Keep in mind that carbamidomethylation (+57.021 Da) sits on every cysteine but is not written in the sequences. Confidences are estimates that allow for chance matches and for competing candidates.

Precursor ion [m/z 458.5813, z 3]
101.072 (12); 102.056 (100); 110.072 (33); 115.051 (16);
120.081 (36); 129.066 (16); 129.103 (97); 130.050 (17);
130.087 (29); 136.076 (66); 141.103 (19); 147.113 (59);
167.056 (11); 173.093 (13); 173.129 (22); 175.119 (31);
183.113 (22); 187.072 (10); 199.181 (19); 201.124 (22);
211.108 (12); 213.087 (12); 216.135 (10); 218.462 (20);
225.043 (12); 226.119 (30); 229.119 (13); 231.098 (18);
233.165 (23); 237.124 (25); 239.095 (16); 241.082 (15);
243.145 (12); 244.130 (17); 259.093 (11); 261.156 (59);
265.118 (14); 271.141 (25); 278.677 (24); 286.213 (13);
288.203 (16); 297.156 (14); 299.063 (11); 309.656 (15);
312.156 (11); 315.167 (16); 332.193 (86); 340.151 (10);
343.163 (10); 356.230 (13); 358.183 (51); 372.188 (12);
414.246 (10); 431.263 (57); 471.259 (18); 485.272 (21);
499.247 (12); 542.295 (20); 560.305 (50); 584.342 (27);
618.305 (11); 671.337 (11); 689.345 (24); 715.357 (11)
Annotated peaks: y1 at 147.113, y2 at 261.156, y3 at 332.193, y4 at 431.263, y4(2+) at 216.135, y5 at 560.305, y6 at 689.345, b2 at 356.230, b3 at 485.272, b4 at 584.342, y1-H2O at 129.103, y1-NH3 at 130.087, y2-H2O at 243.145, y2-NH3 at 244.130, y3-NH3 at 315.167, y5-H2O at 542.295, y6-H2O at 671.337, int(K[GG]EV) at 471.259, immonium E at 102.056
Candidate sequences:
  IK[GG]EVTEEVANK | confident
Mods: a diglycine remnant of ubiquitin on K2; Chemical formula: C58H100N16O22; Theoretical neutral mass: 1372.7198 Da; Mass error: +1.6 ppm; Explained intensity: 46%; Bonds covered: 9 of 10; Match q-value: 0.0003; Source protein: Mitofusin-1 (MFN1, Q8IWA4); Position in protein: 398-408; Precursor neutral mass: 1372.722 Da; Stretches of unproven order: I1-K2

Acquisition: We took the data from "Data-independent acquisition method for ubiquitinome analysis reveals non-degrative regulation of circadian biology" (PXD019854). The sample was obtained from Homo sapiens. Recorded for this sample: strain: U2OS; material: cells; treatment: MG132 (proteasome inhibitor); dose: 10 µM; time: 4 h; medium: DMEM with 10% fetal bovine serum; extract: diGly (K-ε-GG) antibody enrichment; fraction: pool P2. Digestion of the proteins employed trypsin. Tandem mass spectra were obtained on Q Exactive by means of HCD fragmentation.